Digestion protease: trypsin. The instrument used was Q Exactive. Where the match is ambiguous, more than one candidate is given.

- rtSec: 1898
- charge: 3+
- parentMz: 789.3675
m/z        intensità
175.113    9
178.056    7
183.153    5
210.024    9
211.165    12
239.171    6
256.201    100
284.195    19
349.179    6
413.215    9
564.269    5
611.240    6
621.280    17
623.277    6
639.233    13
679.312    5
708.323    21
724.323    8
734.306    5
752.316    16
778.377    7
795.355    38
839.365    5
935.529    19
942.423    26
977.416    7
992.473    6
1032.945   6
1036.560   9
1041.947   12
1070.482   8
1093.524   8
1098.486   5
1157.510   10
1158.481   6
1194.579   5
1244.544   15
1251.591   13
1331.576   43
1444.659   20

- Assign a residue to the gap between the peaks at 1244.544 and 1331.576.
  A gap of 87.032 fits serine (S), residue mass 87.032.

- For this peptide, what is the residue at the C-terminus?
  Residue: arginine (R).

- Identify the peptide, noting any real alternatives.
  [Carbamidomethyl]-LLEGEDAHLSSSQFSSGSQSSR 85%

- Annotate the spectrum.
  [(256.20, "a2"), (284.20, "b2"), (349.18, "y3"), (564.27, "y5"), (708.32, "y7"), (795.36, "y8"), (942.42, "y9"), (977.42, "y19²⁺"), (1032.95, "y20-H2O²⁺"), (1041.95, "y20²⁺"), (1070.48, "y10"), (1098.49, "y21²⁺"), (1157.51, "y11"), (1244.54, "y12"), (1331.58, "y13"), (1444.66, "y14")]

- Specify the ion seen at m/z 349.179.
  m/z 349.179 = y3; the last 3 residues (SSR), charge 1+.

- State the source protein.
  Keratin, type I cytoskeletal 14 (KRT14, P02533, Homo sapiens), residues 418 to 439; it is shared, with other genes numbering 1.

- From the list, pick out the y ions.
  y3, y5, y7, y8, y9, y10, y11, y12, y13, y14, y19, y20 and y21.

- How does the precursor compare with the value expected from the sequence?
  Error +1.0 ppm vs. calculated m/z 789.3667.